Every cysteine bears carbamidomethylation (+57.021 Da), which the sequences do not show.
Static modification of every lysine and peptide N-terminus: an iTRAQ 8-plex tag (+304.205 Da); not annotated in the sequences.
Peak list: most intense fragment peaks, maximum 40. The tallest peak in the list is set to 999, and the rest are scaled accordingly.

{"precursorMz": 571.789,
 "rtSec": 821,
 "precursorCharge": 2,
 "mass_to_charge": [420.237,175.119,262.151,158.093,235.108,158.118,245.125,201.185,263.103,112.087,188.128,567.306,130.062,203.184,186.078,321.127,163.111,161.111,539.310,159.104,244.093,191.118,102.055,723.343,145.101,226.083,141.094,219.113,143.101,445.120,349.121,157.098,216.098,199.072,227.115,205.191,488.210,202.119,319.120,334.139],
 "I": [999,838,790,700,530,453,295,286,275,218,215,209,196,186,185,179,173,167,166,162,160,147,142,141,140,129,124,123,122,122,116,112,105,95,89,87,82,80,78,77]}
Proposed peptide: DFANESR
Match confidence: 0.99
Other possibilities: none
Chemical formula: C41[13C]7H75N14[15N]O17 | Calculated mass: 1141.5671 Da | Intensity explained: 55% | Neutral mass: 1141.563 Da
Peak assignments: 420.237 b1, 175.119 y1, 262.151 y2, 158.093 y1-NH3, 245.125 y2-NH3, 112.087 imm. R-NH3, 567.306 b2, 539.310 a2, 244.093 int(NE), 191.118 int(FA-CO), 102.055 imm. E, 723.343 y6, 226.083 int(NE-H2O), 219.113 int(FA), 216.098 int(NE-CO), 488.210 y4-NH3

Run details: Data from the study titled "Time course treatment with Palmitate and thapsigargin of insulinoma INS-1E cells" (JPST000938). Sample organism: Rattus rattus. Recorded for this sample: material: INS-1E insulinoma cells; strain: INS-1E. Digestion: trypsin. Fragment spectra were generated by HCD and measured on LTQ Orbitrap Velos.